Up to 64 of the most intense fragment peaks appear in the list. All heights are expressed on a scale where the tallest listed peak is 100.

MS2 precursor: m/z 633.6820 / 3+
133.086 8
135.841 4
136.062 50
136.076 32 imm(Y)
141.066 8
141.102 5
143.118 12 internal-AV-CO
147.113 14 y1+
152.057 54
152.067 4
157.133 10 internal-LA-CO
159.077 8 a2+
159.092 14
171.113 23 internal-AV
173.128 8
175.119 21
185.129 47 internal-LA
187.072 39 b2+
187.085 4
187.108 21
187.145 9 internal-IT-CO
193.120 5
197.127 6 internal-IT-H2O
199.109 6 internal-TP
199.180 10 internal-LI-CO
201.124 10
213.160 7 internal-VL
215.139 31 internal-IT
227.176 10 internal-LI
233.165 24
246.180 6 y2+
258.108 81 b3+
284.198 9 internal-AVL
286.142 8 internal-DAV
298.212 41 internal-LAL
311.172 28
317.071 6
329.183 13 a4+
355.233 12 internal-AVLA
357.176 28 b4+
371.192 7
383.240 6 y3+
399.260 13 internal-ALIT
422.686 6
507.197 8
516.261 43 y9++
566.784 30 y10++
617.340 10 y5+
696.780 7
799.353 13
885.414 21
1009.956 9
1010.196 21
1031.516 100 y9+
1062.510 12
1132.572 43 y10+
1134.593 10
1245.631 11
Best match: ADAVLALITPTTDYAHVK
Conf.: confident, 99%
PTMs: none; Chemical formula: C86H139N21O27; Theoretical neutral mass: 1898.0149 Da; Precursor error: +4.9 ppm; Intensity explained: 64%; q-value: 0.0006; Protein's organism: Caulobacter vibrioides; Observed mass: 1898.024 Da

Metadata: The specimen is from Caulobacter vibrioides NA1000. Recorded for this sample: strain: NA1000; material: cells; genotype: wild type; time: exponential phase; medium: PYE; extract: SCX fraction, IMAC phosphopeptide enrichment. Proteolysis was carried out with trypsin. Recorded with HCD fragmentation (instrument: Q Exactive).